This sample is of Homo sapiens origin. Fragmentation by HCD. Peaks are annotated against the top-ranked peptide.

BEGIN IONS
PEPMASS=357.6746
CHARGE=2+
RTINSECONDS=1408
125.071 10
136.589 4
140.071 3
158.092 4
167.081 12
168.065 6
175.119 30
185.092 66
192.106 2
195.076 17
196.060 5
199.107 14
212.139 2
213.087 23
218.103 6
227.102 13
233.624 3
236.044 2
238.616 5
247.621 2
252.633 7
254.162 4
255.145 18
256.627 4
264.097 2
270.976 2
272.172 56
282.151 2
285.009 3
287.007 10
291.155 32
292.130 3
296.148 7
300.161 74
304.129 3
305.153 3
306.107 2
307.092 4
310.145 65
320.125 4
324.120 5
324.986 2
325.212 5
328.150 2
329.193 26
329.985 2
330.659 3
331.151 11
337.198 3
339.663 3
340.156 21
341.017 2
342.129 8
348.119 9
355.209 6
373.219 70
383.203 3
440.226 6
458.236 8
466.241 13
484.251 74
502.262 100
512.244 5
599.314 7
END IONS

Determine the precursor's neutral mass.
713.335 Da [(m/z − 1.00728) × 2].

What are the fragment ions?
175.12 (y1 +R), 272.17 (y2 +P), 373.22 (y3 +T), 502.26 (y4 +E), 599.31 (y5 +P), 300.16 (y5++), 213.09 (b2 +DP), 342.13 (b3 +E), 158.09 (y1-NH3), 254.16 (y2-H2O), 255.15 (y2-NH3), 355.21 (y3-H2O), 484.25 (y4-H2O), 291.16 (y5-H2O++), 195.08 (b2-H2O), 324.12 (b3-H2O), 185.09 (a2), 199.11 (int. TP), 227.10 (int. PE), 328.15 (int. PET)

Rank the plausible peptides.
DPETPR
Confidence: confident